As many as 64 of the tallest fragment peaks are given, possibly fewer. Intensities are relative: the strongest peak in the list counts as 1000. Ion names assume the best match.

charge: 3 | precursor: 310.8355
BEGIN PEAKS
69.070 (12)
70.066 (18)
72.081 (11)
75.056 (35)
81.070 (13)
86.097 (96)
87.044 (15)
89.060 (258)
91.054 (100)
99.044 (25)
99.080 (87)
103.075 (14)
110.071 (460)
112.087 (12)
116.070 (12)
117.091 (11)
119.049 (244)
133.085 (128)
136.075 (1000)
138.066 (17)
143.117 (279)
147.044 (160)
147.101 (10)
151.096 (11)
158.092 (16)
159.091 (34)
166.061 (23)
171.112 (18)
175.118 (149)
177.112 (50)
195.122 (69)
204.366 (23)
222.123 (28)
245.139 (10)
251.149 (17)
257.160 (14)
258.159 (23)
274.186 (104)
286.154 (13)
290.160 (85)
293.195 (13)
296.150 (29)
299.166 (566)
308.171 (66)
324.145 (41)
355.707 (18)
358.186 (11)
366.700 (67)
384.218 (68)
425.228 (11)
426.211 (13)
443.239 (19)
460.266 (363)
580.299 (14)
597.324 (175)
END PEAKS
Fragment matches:
175.118,y1
274.186,y2
460.266,y3
597.324,y4
299.166,y4^2+
355.707,y5^2+
384.218,y6^2+
158.092,y1-NH3
257.160,y2-NH3
443.239,y3-NH3
222.123,y3-NH3^2+
580.299,y4-NH3
143.117,internal GI-CO
171.112,internal GI
251.149,internal IH
258.159,internal WV-CO
286.154,internal WV
296.150,internal HW-CO
308.171,internal GIH
324.145,internal HW
72.081,imm(V)
86.097,imm(L/I)
110.071,imm(H)
112.087,imm(R-NH3)
136.075,imm(Y)
159.091,imm(W)
Likeliest peptide: YGIHWVR
Posterior probability: 0.99
Also possible: -
Chemical formula: C45H63N13O9
Error: -2.7 ppm
Intensity explained: 70%
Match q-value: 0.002
Precursor neutral mass: 929.485 Da
Residues whose order the peaks leave open: none

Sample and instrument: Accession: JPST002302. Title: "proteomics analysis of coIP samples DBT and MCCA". The sample derives from Mus musculus. Experimental condition: treatment: anti-MCCA antibody pull-down. Proteolytic enzyme: trypsin. MS instrument: Q Exactive | fragmentation: HCD.